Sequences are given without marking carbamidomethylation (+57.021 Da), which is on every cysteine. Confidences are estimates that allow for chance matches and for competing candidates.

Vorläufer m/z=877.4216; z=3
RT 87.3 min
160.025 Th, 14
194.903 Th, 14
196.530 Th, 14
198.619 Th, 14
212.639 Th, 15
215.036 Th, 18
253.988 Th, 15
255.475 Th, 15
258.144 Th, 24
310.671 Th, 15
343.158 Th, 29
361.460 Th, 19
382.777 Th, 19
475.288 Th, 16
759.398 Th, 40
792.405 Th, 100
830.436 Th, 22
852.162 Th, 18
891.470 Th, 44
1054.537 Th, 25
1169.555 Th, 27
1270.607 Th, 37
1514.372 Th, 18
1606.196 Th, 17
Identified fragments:
- 792.405: y7
- 891.470: y8
- 759.398: b7
- 1270.607: y11
- 343.158: int. DNL
- 1169.555: y10
- 1054.537: y9
- 830.436: b8
- 475.288: y4
Match: TSNPFLVAAQDSETDYVTTDNLTK 0.90
PTMs: none; Elemental formula: C113H176N28O44; Error: +1.3 ppm; Intensity explained: 58%; Cleavages seen: 8 of 23; Organism: Homo sapiens; Order taken from the database: T1-V7, A9-E13, T18-D20, N21-K24

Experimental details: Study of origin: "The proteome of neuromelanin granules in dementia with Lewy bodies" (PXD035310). This one is from Homo sapiens. The proteins were cleaved with trypsin. MS instrument: Orbitrap Fusion Lumos | fragmentation: HCD.